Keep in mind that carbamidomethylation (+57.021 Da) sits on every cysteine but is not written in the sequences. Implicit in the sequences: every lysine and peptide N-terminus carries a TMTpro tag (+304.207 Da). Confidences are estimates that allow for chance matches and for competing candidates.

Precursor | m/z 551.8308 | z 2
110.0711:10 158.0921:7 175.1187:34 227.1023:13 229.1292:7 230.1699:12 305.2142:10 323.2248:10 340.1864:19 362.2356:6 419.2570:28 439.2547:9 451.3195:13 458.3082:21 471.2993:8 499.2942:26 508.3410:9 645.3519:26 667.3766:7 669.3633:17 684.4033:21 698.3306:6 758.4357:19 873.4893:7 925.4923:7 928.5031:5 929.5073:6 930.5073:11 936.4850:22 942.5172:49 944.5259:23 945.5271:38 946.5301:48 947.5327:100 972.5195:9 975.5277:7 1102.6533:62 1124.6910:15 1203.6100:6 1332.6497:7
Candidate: NPELVAR
Conf.: weak, 45%
Could also be: NPEIVAR (weak, 45%)
Mass alone cannot separate the I and L versions.
Observed mass: 1101.647 Da
Fragment assignments for the leading candidate:
m/z 1102.65: parent
m/z 175.12: y1
m/z 419.26: b1
m/z 645.35: b3
m/z 458.31: y4
m/z 684.40: y6
m/z 758.44: b4
m/z 340.19: int. PEL
m/z 305.21: cleaved tag
m/z 439.25: int. PELV
m/z 667.38: y6-NH3
m/z 158.09: y1-NH3
m/z 229.13: y2-NH3

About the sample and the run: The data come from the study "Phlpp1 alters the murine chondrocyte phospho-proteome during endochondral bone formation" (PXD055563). The sample was taken from Mus musculus. Proteolytic enzyme: trypsin. Measured on Orbitrap Fusion Lumos.